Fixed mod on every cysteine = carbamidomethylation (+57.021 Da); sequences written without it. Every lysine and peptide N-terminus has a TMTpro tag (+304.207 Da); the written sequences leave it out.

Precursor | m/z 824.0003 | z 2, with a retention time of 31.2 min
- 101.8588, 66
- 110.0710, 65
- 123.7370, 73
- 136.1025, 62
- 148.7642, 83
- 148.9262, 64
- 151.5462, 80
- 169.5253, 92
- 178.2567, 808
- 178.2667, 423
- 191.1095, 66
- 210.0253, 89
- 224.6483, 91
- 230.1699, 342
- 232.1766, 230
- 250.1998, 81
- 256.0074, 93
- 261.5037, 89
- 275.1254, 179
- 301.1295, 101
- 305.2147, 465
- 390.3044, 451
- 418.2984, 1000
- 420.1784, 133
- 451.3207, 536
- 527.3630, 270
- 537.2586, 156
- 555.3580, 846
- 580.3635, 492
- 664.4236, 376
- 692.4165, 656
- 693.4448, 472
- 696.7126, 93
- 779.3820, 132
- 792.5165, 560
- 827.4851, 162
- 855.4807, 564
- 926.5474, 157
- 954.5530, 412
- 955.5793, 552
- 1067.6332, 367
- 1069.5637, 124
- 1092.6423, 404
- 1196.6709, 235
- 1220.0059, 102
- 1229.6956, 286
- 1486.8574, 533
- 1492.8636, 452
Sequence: IHHYVIEK
Match confidence: secure, 99%
Mods: only the fixed ones; Formula: C65[13C]14H125N15[15N]4O18; Calculated monoisotopic mass: 1645.9801 Da; Error: +3.6 ppm; Explained intensity: 68%; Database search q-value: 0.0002; Measured neutral mass: 1645.986 Da
Fragment matches: 418.2984 b1, 555.3580 b2, 692.4165 b3, 855.4807 b4, 792.5165 y4, 955.5793 y5, 451.3207 y1, 580.3635 y2, 693.4448 y3, 305.2147 cleaved tag, 390.3044 a1, 954.5530 b5, 1092.6423 y6, 664.4236 a3, 1067.6332 b6, 1229.6956 y7, 527.3630 a2, 1196.6709 b7, 275.1254 internal HH, 827.4851 a4, 537.2586 internal HHYV, 301.1295 internal HY, 110.0710 imm. H

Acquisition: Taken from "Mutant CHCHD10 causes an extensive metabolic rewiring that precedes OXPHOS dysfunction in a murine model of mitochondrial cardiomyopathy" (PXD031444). Source organism: Mus musculus. The sample: material: heart. For digestion, trypsin was used. The instrument was Orbitrap Fusion Lumos, and the fragmentation method was HCD.